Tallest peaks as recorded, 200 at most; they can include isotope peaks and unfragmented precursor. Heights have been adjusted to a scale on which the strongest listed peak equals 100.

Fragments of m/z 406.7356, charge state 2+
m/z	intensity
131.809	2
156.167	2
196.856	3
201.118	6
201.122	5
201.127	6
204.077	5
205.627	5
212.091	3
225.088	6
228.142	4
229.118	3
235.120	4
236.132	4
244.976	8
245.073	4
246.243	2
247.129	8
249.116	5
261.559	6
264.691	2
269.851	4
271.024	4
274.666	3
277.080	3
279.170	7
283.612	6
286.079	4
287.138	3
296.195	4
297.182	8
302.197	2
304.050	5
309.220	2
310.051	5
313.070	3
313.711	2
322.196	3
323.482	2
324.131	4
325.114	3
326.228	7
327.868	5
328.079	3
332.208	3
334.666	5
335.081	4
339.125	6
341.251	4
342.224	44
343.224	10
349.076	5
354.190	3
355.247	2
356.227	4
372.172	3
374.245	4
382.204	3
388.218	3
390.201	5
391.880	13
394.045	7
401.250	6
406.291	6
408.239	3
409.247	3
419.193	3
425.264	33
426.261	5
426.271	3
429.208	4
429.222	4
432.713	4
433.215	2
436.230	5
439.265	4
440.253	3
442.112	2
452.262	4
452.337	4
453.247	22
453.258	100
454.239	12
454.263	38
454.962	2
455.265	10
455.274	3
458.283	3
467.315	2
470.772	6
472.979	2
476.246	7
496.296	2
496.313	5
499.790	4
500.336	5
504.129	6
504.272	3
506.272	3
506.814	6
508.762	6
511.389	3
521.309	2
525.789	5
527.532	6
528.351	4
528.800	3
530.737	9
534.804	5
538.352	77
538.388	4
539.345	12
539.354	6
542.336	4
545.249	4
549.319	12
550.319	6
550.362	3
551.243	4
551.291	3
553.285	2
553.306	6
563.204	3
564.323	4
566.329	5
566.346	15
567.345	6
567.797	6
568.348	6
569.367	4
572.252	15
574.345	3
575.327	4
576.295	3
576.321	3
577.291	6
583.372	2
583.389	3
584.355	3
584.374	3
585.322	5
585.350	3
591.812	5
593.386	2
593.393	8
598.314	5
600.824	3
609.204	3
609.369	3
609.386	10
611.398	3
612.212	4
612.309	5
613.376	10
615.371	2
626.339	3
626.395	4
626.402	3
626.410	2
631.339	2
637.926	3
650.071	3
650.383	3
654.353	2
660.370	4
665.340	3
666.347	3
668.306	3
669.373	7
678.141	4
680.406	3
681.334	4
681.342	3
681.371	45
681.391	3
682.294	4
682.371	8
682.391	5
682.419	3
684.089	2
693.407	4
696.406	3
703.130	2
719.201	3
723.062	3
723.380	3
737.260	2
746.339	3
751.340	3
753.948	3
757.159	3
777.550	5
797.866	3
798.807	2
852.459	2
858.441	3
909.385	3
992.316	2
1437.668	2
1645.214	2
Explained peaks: y2 +DL = 247.129, y5 +PQL = 585.322, b2 +RA = 228.142, b4 +PQ = 453.258, b5 +L = 566.346, b6 +D = 681.371, y2-H2O = 229.118, b4-NH3 = 436.230, b5-NH3 = 549.319, b5-H2O++ = 274.666, a4 = 425.264, a4 13C = 426.271, b4 13C = 454.263, b4 13C2 = 455.265, b5-NH3 13C = 550.319, b5 13C = 567.345, b6 13C = 682.371
Ranking:
- RAPQLDL 60%
Neutral mass: 811.457 Da

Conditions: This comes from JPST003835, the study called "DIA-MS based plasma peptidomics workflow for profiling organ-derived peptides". The sample originates from Mus musculus. Sample conditions: material: pancreas; extract: endogenous peptide extract. Was there a digestion step? No, the peptides were measured without protease treatment. The data come from timsTOF HT.